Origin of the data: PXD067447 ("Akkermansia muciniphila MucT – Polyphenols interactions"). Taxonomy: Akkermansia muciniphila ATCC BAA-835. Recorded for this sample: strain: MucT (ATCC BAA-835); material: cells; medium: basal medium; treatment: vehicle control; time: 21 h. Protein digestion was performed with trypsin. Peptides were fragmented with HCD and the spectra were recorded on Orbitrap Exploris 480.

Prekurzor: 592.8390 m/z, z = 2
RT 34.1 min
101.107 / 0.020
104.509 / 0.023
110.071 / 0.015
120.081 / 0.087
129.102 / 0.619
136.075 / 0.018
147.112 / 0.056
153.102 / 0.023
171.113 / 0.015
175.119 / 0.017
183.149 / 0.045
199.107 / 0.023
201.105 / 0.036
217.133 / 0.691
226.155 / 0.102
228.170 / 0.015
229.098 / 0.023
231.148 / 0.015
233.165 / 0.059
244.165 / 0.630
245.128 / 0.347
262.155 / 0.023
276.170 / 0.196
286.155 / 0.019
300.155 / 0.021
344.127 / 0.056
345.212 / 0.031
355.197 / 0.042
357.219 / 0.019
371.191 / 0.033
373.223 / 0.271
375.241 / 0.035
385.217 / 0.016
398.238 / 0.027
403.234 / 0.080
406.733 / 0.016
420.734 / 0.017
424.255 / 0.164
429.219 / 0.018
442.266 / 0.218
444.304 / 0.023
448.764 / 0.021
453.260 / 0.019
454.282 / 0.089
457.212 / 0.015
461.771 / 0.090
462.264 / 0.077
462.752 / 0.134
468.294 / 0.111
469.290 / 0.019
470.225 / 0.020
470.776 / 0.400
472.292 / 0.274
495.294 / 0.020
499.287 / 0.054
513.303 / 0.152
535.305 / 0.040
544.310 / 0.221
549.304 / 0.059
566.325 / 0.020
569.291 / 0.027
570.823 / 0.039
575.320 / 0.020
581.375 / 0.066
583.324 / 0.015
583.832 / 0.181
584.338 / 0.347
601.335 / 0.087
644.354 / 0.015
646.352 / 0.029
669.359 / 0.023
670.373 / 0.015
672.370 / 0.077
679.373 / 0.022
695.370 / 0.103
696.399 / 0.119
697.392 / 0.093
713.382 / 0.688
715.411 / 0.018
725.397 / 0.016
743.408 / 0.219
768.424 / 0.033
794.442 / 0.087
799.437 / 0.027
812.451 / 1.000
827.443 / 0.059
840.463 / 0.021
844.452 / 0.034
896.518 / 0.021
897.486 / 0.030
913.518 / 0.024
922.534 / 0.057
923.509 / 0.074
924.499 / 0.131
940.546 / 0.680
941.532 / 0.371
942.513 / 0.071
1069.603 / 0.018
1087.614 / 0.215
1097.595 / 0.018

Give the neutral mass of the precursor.
1183.663 Da, from (m/z − 1.00728) × 2.

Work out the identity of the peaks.
y1 +K (147.112), y2 +P (244.165), y3 +T (345.212), y4 +P (442.266), y5 +A (513.303), y6 +A (584.338), y7 +E (713.382), y8 +V (812.451), y8²⁺ (406.733), y9 +K (940.546), y9²⁺ (470.776), y10 +F (1087.614), y10²⁺ (544.310), b2 +PF (245.128), b3 +K (373.223), b4 +V (472.292), b5 +E (601.335), b6 +A (672.370), b7 +A (743.408), b8 +P (840.463), b8²⁺ (420.734), y1-H2O (129.102), y2-H2O (226.155), y4-H2O (424.255), y5-H2O (495.294), y6-H2O (566.325), y7-H2O (695.370), y8-H2O (794.442), y9-H2O (922.534), y9-H2O²⁺ (461.771), y9-NH3²⁺ (462.264), y10-H2O (1069.603), y10-H2O²⁺ (535.305), b4-H2O (454.282), b5-H2O (583.324), b7-H2O (725.397), a2 (217.133), a7 (715.411), prec-H2O²⁺ (583.832), internal PT-CO (171.113), internal PT (199.107), internal KV (228.170), internal FK (276.170), internal VEA (300.155), internal VEAA (371.191), internal FKV (375.241), immonium K (101.107), immonium F (120.081)

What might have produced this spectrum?
1. PFKVEAAPTPK - very strong, 99%

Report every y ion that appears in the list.
y1, y2, y3, y4, y5, y6, y7, y8, y9 and y10.